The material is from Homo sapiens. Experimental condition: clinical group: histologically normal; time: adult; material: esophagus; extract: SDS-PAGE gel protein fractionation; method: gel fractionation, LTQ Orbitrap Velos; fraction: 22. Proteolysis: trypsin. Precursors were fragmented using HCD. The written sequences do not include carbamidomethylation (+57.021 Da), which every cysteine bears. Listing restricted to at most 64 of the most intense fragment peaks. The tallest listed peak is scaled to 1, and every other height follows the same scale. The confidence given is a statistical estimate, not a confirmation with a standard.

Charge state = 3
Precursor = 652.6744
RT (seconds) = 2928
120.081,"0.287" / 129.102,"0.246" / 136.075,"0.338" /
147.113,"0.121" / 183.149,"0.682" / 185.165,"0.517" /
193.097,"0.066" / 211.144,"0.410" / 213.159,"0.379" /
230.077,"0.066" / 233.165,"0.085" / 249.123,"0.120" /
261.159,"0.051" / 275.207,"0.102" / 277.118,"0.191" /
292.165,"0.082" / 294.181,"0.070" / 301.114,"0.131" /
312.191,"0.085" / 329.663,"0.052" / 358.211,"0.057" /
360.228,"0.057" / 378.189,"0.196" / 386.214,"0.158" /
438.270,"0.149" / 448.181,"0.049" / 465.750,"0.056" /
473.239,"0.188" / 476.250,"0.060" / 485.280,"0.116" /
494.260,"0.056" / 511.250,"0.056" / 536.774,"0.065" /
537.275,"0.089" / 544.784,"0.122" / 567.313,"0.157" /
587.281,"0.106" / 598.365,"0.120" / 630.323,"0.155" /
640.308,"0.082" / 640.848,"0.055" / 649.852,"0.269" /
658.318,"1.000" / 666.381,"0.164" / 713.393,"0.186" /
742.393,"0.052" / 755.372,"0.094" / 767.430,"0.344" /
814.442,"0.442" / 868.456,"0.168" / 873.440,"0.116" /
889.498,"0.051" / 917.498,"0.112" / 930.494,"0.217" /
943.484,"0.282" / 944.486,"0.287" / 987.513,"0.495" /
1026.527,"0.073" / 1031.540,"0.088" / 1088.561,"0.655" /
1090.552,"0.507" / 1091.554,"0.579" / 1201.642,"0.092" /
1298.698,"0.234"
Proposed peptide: PLFDGGAPITGYTVEYKK
Certainty: almost certain
Next best: nothing close
Modifications: none
Theoretical neutral mass: 1955.0040 Da
Error: -1.4 ppm
Backbone bonds with an ion: 15 of 17
Protein match: Titin (TTN, Q8WZ42)
Organism: Homo sapiens
Observed mass: 1955.001 Da
Order not fixed by the main ion series: P1-L2
Peak identities:
ion	m/z
b7	658.318
a2	183.149
y9	1088.561
y8	987.513
b2	211.144
y6	767.430
imm Y	136.075
imm F	120.081
y11^2+	649.852
y1-18	129.102
y11	1298.698
y7	930.494
b4	473.239
b9	868.456
y5	666.381
y4	567.313
a7	630.323
y3	438.270
int DGGA	301.114
y9^2+	544.784
y1	147.113
y16^2+	873.440
b6	587.281
y2	275.207
b8	755.372
y10	1201.642
int PIT	312.191
int LF-28	233.165
int YK	292.165
b7-18	640.308
b11	1026.527
int PIT-18	294.181
int DGG	230.077
b3	358.211
y7^2+	465.750
y8^2+	494.260
y11-18^2+	640.848
y14^2+	742.393
int LF	261.159
Apparently also in the isolation window: VLFETDLVNPR, charge 2, m/z 651.85; its peaks: b2 213.159, b3 360.228, y3 386.214, y4 485.280, y5 598.365, y6 713.393, y7 814.442, b8 917.498, y8 943.484, b9 1031.540, y9 1090.552